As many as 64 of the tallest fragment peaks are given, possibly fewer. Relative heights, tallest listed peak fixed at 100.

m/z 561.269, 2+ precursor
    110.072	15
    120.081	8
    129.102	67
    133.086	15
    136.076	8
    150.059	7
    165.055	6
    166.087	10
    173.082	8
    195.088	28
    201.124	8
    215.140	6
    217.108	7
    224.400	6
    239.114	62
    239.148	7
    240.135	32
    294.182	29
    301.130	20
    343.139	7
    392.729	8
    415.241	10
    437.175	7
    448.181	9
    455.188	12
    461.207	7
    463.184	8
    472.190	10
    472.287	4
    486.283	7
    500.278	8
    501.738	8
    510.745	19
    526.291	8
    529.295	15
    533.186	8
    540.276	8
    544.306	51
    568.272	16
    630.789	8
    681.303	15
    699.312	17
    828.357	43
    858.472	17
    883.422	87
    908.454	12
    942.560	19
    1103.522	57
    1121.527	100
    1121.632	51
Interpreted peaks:
166.087 → y1 +F
294.182 → y2 +K
883.422 → y7
510.745 → y8 2+ +H
239.114 → b2 +TH
455.188 → b4 +SE
568.272 → b5 +L
699.312 → b6 +M
828.357 → b7 +E
501.738 → y8-H2O 2+
437.175 → b4-H2O
681.303 → b6-H2O
540.276 → a5
1121.527 → p
461.207 → int. SELM
110.072 → Imm-H
120.081 → Imm-F
Peptide: THSELMEKF
Conf.: 0.99
Monoisotopic mass: 1120.5223 Da
Cleavages seen: 7 of 8
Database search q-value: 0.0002
Protein: BCL-6 corepressor (BCOR, Q6W2J9)
Residues: 1570-1578
Stretches of unproven order: S3-E4

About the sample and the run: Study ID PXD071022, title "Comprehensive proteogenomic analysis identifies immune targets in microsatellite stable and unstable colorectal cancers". The sample under study is from Homo sapiens. Sample details: material: primary tumor tissue (colon); clinical group: colorectal adenocarcinoma; extract: HLA class I peptides (W6/32 immunoprecipitation). Prep note: protease digestion skipped. Acquisition instrument: Orbitrap Ascend.